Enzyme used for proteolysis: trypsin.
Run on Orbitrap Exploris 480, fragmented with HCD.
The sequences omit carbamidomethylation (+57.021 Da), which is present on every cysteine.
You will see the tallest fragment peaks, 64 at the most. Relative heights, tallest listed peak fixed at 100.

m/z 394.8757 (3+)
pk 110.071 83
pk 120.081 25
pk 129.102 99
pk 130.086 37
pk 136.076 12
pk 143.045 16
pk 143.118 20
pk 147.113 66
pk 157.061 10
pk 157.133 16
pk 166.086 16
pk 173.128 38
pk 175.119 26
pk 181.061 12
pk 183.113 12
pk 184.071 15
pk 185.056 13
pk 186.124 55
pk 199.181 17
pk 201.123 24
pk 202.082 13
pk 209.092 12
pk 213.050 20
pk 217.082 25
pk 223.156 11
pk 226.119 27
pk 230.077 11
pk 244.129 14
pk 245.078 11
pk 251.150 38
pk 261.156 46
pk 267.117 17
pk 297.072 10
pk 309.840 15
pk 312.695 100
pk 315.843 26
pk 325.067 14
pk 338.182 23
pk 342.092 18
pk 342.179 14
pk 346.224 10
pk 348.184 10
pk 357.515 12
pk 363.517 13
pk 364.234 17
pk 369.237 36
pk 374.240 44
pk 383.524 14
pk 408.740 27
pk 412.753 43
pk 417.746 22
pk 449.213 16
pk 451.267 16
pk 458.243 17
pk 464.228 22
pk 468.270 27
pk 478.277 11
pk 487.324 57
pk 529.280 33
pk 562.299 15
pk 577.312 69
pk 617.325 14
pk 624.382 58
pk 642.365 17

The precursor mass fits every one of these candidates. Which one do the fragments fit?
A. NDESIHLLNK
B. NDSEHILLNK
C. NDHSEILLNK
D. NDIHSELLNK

(A)

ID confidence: 99%
Peak assignments:
* 147.113 = y1
* 261.156 = y2
* 374.240 = y3
* 487.324 = y4
* 624.382 = y5
* 312.695 = y5(2+)
* 369.237 = y6(2+)
* 412.753 = y7(2+)
* 230.077 = b2
* 129.102 = y1-18
* 130.086 = y1-17
* 244.129 = y2-17
* 468.270 = y8-18(2+)
* 213.050 = b2-17
* 342.092 = b3-17
* 202.082 = a2
* 338.182 = int. SIH
* 364.234 = int. IHL
* 451.267 = int. SIHL
* 478.277 = int. HLLN
* 110.071 = imm. H